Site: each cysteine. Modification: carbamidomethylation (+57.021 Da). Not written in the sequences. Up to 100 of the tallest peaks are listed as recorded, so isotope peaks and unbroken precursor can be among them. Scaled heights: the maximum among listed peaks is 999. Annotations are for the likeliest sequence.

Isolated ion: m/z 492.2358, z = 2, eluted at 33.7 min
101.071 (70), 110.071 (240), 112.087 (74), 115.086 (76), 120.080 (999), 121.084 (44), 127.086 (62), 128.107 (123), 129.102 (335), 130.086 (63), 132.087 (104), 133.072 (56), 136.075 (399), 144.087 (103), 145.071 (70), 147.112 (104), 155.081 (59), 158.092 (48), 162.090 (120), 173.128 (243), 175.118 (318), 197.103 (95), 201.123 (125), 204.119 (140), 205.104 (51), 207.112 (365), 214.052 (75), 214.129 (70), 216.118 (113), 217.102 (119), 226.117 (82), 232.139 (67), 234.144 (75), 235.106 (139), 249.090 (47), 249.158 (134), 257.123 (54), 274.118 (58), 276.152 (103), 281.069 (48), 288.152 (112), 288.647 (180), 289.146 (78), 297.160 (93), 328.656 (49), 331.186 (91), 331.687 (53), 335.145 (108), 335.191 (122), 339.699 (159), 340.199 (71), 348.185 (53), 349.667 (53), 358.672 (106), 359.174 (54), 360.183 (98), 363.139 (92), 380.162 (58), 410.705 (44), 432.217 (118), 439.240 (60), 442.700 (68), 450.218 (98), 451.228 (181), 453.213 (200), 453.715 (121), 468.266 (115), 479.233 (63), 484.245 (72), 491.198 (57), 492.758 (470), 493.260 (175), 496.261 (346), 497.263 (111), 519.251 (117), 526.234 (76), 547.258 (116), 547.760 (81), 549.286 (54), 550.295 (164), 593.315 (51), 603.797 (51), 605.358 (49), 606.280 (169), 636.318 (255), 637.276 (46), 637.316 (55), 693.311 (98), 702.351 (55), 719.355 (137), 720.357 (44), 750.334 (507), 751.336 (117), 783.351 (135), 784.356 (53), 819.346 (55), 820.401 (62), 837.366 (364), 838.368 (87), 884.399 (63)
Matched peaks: 147.11 = y(1)+ +K; 234.14 = y(2)+ +S; 335.19 = y(3)+ +T; 450.22 = y(4)+ +D; 549.29 = y(5)+ +V; 636.32 = y(6)+ +S; 783.35 = y(7)+ +M(ox); 884.40 = y(8)+ +T; 442.70 = y(8)++; 201.12 = b(2)+ +VT; 750.33 = b(7)+; 837.37 = b(8)+ +S; 129.10 = y(1)-H2O+; 130.09 = y(1)-NH3+; 217.10 = y(4)-NH3++; 719.36 = y(7)-CH4SO+; 820.40 = y(8)-CH4SO+; 410.71 = y(8)-CH4SO++; 819.35 = b(8)-H2O+; 173.13 = a(2)+; 637.32 = y(6)+ M+1; 720.36 = y(7)-CH4SO+ M+1; 751.34 = b(7)+ M+1; 784.36 = y(7)+ M+1; 838.37 = b(8)+ M+1
Shortlist: {"VTM(ox)SVDTSK": "confident, 99%"}
Mods: oxidation on M3
Formula: C39H70N10O17S
Monoisotopic mass: 982.4641 Da
Error: -7.2 ppm
Bonds covered: 8 of 8
Source protein: Immunoglobulin heavy variable 4-28 (IGHV4-28, A0A0C4DH34)
Organism: Homo sapiens
Stretches of unproven order: none
Further peaks fit a co-eluting peptide: FSGSSSGAER (2+), giving 175.12 = y(1)+; 235.11 = b(2)+; 432.22 = y(4)+; 519.25 = y(5)+; 606.28 = y(6)+; 693.31 = y(7)+

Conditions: Species listed for the study: Mycobacterium tuberculosis and Homo sapiens. Proteins digested by filter-aided sample preparation (FASP) with trypsin; shotgun LC-MS/MS on an Ultimate 3000 nano-LC coupled to a Q Exactive mass spectrometer, data-dependent acquisition. Experimental condition: extract: FASP tryptic digest. Digestion: trypsin. Note that the data were acquired on Q Exactive with HCD fragmentation.